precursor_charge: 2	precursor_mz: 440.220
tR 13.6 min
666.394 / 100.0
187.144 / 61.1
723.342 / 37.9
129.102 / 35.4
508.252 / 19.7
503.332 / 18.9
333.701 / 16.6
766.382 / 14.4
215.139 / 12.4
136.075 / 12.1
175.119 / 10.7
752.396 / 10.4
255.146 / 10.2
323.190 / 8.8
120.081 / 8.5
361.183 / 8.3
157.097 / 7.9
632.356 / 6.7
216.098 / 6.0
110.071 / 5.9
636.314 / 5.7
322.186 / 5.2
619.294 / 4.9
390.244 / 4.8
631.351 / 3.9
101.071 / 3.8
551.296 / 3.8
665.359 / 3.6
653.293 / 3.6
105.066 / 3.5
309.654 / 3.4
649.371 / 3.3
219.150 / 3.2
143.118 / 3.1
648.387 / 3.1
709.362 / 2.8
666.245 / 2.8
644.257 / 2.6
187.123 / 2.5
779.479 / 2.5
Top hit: GVSQFGER, 0.99
Theoretical neutral mass: 878.4246 Da
Cleavages seen: 5 of 7
Residues whose order the peaks leave open: G1-V2, G6-E7
Annotated peaks: {"immonium Q": 101.071, "immonium F": 120.081, "a2": 129.102, "b2": 157.097, "y1": 175.119, "y5-H2O++": 309.654, "y3": 361.183, "y4": 508.252, "y5": 636.314, "y6": 723.342}

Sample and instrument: Organisms in this study: Cellulophaga lytica and Pseudosulfitobacter pseudonitzschiae. Sample details: material: cells from agar colonies; medium: RMAR agar (1.2% agar). Digested with trypsin. Recorded with HCD fragmentation (instrument: Orbitrap Exploris 480).